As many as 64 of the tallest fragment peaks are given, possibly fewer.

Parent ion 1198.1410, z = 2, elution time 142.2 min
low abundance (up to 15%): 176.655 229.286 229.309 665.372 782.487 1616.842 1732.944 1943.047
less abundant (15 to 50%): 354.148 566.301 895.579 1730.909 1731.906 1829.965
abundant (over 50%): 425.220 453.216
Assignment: C(pyrocam)PLVIVNSNELYDLPRPTLAK [weak, 40%]
Observed mass: 2394.267 Da
Fragment matches: b4 (453.22); a4 (425.22); b5 (566.30); b3 (354.15); y15 M+1 (1731.91); y8 (895.58); y15 (1730.91); y16 (1829.97); y7 (782.49); y17 (1943.05); y14 (1616.84); b6 (665.37)

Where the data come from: The origin of the sample is Caenorhabditis elegans. Young adult worms sonicated in PTS buffer; biotinylated proteins enriched on streptavidin agarose; reduced, alkylated, trypsin digested, detergent removed, C18 desalted. Sample conditions: material: whole animals, neuronal proteins labelled by TurboID; genotype: pkc-1(nj3) loss of function; pan-neuronal TurboID; time: young adult; extract: streptavidin-enriched proteins, total peptides. Proteolytic enzyme: trypsin. Instrument used: Q Exactive HF. Fragmentation used: HCD.